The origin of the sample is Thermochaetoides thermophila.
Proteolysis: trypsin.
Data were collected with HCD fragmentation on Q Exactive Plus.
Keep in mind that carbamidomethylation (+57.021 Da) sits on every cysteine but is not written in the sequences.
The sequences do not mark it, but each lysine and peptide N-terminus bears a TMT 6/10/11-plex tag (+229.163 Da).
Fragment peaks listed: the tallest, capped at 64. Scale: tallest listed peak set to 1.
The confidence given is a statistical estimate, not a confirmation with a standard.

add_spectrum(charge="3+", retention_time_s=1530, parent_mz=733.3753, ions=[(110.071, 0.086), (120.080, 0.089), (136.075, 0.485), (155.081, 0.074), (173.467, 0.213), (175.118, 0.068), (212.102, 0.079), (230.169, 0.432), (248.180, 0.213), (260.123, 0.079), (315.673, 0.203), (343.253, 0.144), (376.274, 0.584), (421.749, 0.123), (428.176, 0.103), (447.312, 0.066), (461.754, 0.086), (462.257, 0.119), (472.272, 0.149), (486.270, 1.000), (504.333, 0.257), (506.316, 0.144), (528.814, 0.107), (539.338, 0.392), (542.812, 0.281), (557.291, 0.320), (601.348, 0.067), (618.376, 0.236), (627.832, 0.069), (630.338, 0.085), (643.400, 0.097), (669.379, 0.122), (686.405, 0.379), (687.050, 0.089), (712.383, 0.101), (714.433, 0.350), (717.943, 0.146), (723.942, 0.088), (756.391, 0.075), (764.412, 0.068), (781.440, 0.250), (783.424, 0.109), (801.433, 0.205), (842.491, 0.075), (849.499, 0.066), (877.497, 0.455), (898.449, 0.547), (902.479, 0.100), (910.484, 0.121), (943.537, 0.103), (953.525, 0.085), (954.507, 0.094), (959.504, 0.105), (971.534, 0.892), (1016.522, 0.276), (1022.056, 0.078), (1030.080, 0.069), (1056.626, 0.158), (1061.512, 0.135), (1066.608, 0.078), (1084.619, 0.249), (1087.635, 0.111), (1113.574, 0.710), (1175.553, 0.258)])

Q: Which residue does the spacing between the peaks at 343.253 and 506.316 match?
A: Gap 163.063: tyrosine (Y), residue mass 163.063.

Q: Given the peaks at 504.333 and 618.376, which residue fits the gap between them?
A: A gap of 114.043 fits asparagine (N), residue mass 114.043.

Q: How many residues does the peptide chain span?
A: Residues: 14.

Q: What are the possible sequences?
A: LYYNDYNLEYNGAK
Confidence in the match: 0.99

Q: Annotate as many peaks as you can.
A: 376.274 is y1 | 898.449 is b5 | 136.075 is imm. Y | 230.169 is cleaved tag | 1175.553 is b7 | 504.333 is y3 | 781.440 is y5 | 618.376 is y4 | 506.316 is b2 | 343.253 is b1 | 1061.512 is b6 | 669.379 is b3 | 910.484 is y6 | 783.424 is b4 | 764.412 is y5-NH3 | 601.348 is y4-NH3 | 447.312 is y2
Probable co-eluting peptide: REDVLEIPGGTDFYK, charge 3, m/z 733.07; its peaks: 539.338 is y2 | 630.338 is b3 | 686.405 is y3 | 801.433 is y4 | 842.491 is b5 | 902.479 is y5 | 959.504 is y6 | 971.534 is b6 | 1016.522 is y7 | 1084.619 is b7 | 1113.574 is y8